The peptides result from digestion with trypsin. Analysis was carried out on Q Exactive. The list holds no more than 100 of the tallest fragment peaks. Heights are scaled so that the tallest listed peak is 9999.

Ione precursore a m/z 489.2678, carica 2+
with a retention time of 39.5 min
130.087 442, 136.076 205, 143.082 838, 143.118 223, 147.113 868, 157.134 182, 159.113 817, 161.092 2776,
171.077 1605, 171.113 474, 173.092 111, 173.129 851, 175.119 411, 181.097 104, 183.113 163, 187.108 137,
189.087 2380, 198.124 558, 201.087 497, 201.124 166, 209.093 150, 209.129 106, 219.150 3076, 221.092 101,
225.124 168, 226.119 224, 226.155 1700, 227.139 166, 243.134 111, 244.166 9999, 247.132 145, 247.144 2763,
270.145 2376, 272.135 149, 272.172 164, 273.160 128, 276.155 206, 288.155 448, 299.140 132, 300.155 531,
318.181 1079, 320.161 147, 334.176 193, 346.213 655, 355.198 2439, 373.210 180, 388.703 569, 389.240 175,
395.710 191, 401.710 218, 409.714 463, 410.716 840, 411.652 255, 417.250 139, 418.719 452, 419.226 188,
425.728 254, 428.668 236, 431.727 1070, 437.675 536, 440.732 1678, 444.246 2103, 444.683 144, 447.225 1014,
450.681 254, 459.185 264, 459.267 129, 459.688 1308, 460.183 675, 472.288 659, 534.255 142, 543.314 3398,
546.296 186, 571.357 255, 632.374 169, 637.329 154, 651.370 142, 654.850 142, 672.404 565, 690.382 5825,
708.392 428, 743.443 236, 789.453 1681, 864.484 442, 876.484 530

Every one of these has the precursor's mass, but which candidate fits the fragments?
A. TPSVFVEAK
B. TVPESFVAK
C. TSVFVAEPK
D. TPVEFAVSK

Pick C, TSVFVAEPK. The counts of b and y ions that match are 2 for A, 3 for B, 10 for C and 2 for D.

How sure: 0.99
Annotation:
130.087 y1-NH3
143.118 int VA-CO
147.113 y1
159.113 int SV-CO
161.092 a2
171.077 b2-H2O
171.113 int VA
173.092 int AE-CO
187.108 int SV
189.087 b2
201.087 int AE
219.150 int VF-CO
226.155 y2-H2O
227.139 y2-NH3
244.166 y2
247.144 int VF
270.145 b3-H2O
288.155 b3
300.155 int VAE
318.181 int FVA
334.176 int SVF
346.213 int VFV
355.198 y3-H2O
373.210 y3
417.250 int VFVA
444.246 y4
447.225 int FVAE
543.314 y5
690.382 y6
789.453 y7
876.484 y8